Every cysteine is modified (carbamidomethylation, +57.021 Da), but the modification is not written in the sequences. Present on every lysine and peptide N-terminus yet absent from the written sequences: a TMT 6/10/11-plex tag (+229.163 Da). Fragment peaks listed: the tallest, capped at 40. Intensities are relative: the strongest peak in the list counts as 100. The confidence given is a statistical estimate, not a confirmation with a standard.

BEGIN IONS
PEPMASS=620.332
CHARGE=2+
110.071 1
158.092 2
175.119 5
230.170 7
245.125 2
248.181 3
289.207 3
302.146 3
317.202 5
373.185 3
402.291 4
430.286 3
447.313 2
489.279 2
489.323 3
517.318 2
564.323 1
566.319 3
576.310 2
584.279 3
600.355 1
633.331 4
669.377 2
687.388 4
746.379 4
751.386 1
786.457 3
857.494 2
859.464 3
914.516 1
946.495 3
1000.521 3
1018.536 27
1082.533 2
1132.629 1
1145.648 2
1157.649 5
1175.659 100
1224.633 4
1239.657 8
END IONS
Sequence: SISM[Oxidation]SVAGSR
Confidence: 0.99
Other candidates: none close
PTMs: oxidation on M4 | Explained intensity: 31% | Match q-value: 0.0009 | From protein: Keratin, type II cytoskeletal 4 (KRT4, P19013) | Position in protein: 60-69
Fragment matches:
- prec+, 1239.657
- tag ion, 230.170
- y1+, 175.119
- b1+, 317.202
- b5-CH4SO+, 687.388
- y8-CH4SO+, 746.379
- a2+, 402.291
- a1+, 289.207
- a3+, 489.323
- y4-NH3+, 373.185
- y3-NH3+, 302.146
- b6-CH4SO+, 786.457
- y9-CH4SO+, 859.464
- b2+, 430.286
- y2-NH3+, 245.125
- y1-NH3+, 158.092
- b7-CH4SO+, 857.494
- y5+, 489.279
- y6+, 576.310
- b3+, 517.318
- b8-CH4SO+, 914.516
- b5+, 751.386
- b4-CH4SO+, 600.355

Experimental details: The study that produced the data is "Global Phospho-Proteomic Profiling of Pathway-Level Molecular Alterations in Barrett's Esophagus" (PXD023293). The sample material stems from Homo sapiens. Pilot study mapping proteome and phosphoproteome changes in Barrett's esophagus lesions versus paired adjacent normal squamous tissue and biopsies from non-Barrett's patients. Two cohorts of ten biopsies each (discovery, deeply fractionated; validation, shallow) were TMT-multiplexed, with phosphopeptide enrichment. The sample was digested using trypsin. Instrument = Q Exactive HF-X. The peak lists were processed by MaxQuant, which moves fragments of known charge to their 1+ m/z.